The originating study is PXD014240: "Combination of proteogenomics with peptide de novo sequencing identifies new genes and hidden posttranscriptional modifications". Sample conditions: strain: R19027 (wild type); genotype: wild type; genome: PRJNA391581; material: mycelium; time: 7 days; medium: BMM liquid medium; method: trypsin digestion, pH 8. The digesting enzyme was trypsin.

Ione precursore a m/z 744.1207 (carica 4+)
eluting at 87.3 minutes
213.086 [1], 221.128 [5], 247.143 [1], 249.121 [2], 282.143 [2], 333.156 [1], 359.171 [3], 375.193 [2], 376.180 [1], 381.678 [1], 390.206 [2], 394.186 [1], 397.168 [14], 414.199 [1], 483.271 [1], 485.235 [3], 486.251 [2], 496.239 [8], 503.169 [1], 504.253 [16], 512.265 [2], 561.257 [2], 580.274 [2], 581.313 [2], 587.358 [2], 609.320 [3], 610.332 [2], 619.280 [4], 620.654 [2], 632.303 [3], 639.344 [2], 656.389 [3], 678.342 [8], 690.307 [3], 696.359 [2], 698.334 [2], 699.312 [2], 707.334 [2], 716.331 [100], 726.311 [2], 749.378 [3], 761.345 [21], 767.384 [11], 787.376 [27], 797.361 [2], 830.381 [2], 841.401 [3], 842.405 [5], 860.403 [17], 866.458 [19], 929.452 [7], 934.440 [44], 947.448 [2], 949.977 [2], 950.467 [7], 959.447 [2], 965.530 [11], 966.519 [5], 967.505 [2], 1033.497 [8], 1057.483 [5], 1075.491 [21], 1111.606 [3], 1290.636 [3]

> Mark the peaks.
internal PD at 213.086 | internal VF at 247.143 | internal PPS at 282.143 | y3 at 390.206 | y7++ at 394.186 | internal PPSD at 397.168 | internal PSTQ at 414.199 | b5 at 485.235 | y4-H2O at 486.251 | internal PPSDV at 496.239 | y4 at 504.253 | internal PPSDVI at 609.320 | y5 at 619.280 | b6 at 632.303 | internal PSTQFE at 690.307 | y6-H2O at 698.334 | y6-NH3 at 699.312 | y6 at 716.331 | b7 at 761.345 | y7 at 787.376 | b8-H2O at 842.405 | b8 at 860.403 | b9-H2O at 929.452 | y8 at 934.440 | b9 at 947.448 | y18++ at 949.977 | y9 at 1033.497 | b10-H2O at 1057.483 | b10 at 1075.491 | y12 at 1290.636

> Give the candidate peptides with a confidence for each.
APSTQFEVSQPPSDVISAVVFAPDNTNR, 99%

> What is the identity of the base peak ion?
Assignment for m/z 716.331: y6, i.e. the last 6 residues (PDNTNR), charge 1+.

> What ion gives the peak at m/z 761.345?
Ion b7 is the peak at m/z 761.345: the first 7 residues (APSTQFE), charge 1+.